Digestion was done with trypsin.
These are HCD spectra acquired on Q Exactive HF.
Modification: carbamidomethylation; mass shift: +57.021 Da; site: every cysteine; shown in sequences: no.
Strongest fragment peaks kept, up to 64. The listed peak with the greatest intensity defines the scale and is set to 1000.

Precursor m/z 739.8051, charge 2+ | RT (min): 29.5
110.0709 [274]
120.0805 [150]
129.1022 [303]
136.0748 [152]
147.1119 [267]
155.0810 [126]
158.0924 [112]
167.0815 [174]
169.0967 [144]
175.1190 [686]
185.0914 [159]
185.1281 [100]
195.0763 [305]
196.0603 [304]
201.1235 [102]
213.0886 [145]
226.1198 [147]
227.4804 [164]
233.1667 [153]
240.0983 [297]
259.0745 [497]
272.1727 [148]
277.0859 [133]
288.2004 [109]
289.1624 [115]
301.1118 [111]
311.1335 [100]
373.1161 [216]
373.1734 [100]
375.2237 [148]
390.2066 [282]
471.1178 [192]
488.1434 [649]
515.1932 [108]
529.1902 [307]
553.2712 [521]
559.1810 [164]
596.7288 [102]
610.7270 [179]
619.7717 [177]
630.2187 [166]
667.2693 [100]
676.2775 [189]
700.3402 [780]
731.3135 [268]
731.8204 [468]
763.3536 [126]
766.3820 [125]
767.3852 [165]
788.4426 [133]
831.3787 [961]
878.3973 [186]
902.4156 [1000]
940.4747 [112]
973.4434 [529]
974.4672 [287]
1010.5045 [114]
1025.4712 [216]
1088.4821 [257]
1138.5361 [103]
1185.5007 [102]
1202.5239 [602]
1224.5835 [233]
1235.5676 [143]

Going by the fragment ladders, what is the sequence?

The neutral mass is 1477.596 Da for the 2+ precursor at m/z 739.8051.

Series: y; read from: C-terminus; start: water plus a proton (19.018):
y1 175.1190: +156.1012 = R
y2 289.1624: +114.0434 = N
y3 390.2066: +101.0442 = T
y4 553.2712: +163.0646 = Y
y5 700.3402: +147.0690 = F
y6 831.3787: +131.0385 = M
y7 902.4156: +71.0369 = A
y8 973.4434: +71.0278 = A
y9 1088.4821: +115.0387 = D
y10 1202.5239: +114.0418 = N
From: last y ion; to: whole peptide (MH+); difference: 276.08 = possibly E + M(+15.99)

Combined: <276.08>NDAAMFYTNR. These steps give only the mass of each gap.

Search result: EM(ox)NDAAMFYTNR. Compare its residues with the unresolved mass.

276.08 = EM(ox) (calculated 276.078)
The whole peptide comes to 1477.597 Da, against 1477.596 measured.

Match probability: 0.99
Peak labels: 120.0805: imm. F, 136.0748: imm. Y, 158.0924: y1-NH3, 175.1190: y1, 213.0886: b2-CH4SO, 259.0745: b2-H2O, 277.0859: b2, 289.1624: y2, 301.1118: NDA internal, 373.1161: b3-H2O, 390.2066: y3, 488.1434: b4-H2O, 553.2712: y4, 559.1810: b5-H2O, 630.2187: b6-H2O, 700.3402: y5, 831.3787: y6, 902.4156: y7, 973.4434: y8, 1088.4821: y9, 1185.5007: y10-NH3, 1202.5239: y10